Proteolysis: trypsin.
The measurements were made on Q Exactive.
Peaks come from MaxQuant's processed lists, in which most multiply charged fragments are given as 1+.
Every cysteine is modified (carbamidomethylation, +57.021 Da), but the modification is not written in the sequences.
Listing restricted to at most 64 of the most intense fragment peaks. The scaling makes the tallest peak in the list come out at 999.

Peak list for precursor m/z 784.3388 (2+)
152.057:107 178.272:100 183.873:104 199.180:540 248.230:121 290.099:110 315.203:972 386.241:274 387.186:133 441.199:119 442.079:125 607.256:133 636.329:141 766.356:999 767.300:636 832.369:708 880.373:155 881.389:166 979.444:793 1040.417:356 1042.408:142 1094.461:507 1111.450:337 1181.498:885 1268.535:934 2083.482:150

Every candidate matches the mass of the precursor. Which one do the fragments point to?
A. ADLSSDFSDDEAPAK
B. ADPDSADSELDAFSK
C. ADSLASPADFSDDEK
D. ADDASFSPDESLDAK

A; ADLSSDFSDDEAPAK. b and y ion matches: 8 for A, 0 for B, 2 for C and 0 for D.

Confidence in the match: 99%
Marked peaks: 315.203 y3, 386.241 y4, 832.369 y8, 979.444 y9, 1094.461 y10, 1181.498 y11, 1268.535 y12, 387.186 b4, 290.099 internal-SSD